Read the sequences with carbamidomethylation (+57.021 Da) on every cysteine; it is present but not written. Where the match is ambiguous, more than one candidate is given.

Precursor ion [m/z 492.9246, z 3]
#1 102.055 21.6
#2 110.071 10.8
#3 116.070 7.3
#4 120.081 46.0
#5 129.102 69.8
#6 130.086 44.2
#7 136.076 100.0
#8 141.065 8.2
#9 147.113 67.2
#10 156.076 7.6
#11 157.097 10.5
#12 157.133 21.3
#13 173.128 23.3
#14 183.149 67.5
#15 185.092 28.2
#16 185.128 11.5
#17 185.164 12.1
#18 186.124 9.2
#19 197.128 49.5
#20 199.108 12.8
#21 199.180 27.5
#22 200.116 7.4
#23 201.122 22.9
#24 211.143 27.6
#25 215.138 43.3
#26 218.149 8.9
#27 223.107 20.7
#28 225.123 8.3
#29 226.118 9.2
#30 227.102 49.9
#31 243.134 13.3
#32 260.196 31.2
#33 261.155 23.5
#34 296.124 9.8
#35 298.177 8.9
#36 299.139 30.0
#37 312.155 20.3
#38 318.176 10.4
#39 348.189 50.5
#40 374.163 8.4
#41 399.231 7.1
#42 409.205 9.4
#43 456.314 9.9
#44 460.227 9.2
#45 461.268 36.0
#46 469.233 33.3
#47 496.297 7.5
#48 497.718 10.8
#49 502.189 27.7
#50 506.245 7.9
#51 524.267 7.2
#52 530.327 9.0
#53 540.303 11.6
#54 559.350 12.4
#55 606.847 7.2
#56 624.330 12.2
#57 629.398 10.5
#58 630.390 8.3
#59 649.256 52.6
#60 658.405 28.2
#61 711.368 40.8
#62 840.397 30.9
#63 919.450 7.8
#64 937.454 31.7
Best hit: ELSPLPESYLSNK
Confidence: confident, 99%
Modifications: none
Calculated mass: 1475.7508 Da
Error: +0.8 ppm
Backbone bonds with an ion: 9 of 12
Neutral mass: 1475.752 Da
Fragment assignments: {"147.113": "y(1)+", "261.155": "y(2)+", "348.189": "y(3)+", "461.268": "y(4)+", "624.330": "y(5)+", "711.368": "y(6)+", "840.397": "y(7)+", "937.454": "y(8)+", "469.233": "y(8)++", "243.134": "b(2)+", "540.303": "b(5)+", "129.102": "y(1)-H2O+", "130.086": "y(1)-NH3+", "919.450": "y(8)-H2O+", "460.227": "y(8)-H2O++", "225.123": "b(2)-H2O+", "312.155": "b(3)-H2O+", "409.205": "b(4)-H2O+", "102.055": "a(1)+", "215.138": "a(2)+", "157.097": "SP-CO internal", "173.128": "LS-CO internal", "183.149": "PL-CO internal", "185.092": "SP internal", "199.108": "PE-CO internal", "201.122": "LS internal", "211.143": "PL internal", "227.102": "PE internal", "298.177": "LSP internal", "524.267": "PLPES internal", "136.076": "imm. Y"}

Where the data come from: Origin (species): Homo sapiens. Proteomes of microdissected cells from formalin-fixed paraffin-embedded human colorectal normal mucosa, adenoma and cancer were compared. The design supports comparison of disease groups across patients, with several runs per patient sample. Peptides were generated by digestion with trypsin. Method used for fragmentation: HCD.